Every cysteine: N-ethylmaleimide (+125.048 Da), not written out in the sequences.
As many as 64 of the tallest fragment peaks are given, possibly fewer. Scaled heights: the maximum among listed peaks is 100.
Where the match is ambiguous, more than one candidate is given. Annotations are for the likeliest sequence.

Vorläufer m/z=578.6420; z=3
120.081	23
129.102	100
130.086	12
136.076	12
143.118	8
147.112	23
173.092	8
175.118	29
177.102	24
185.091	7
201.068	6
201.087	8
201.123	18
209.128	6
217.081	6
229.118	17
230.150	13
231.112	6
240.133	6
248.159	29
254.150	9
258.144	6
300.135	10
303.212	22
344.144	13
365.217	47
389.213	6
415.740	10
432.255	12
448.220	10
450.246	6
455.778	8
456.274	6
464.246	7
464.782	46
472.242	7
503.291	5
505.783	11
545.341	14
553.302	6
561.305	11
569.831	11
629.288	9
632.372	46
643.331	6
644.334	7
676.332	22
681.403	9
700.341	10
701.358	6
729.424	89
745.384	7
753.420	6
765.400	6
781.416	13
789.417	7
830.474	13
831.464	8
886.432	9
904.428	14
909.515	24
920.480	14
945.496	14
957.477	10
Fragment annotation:
120.08  F immonium
175.12  y1
177.10  a2
185.09  int PS
201.12  int SI
217.08  int DT
229.12  int DL
230.15  int EK-CO
240.13  int EK-H2O
258.14  int EK
303.21  y2
344.14  int DLD
365.22  y6++
415.74  y7++
432.26  y3
448.22  b4
464.25  y8-H2O++
472.24  int KDLD
545.34  y4
561.31  b5
632.37  y5
643.33  b12-NH3++
676.33  b6
701.36  y12++
729.42  y6
765.40  y13++
789.42  b7
830.47  y7
886.43  b8-H2O
904.43  b8
945.50  y8
ID: GFKDLDLDTPSIEKR, 99%
Precursor error: +2.7 ppm
Cleavages seen: 13 of 14
Species: Rattus norvegicus
Order not fixed by the main ion series: G1-F2

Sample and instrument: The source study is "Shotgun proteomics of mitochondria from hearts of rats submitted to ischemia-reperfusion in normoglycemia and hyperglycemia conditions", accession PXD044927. This one is from Rattus norvegicus. Sample details: material: cardiac mitochondria; treatment: ex vivo ischemia-reperfusion; medium: hyperglycemic Krebs-Henseleit buffer. The proteins had been digested by trypsin. MS/MS acquired on Q Exactive HF.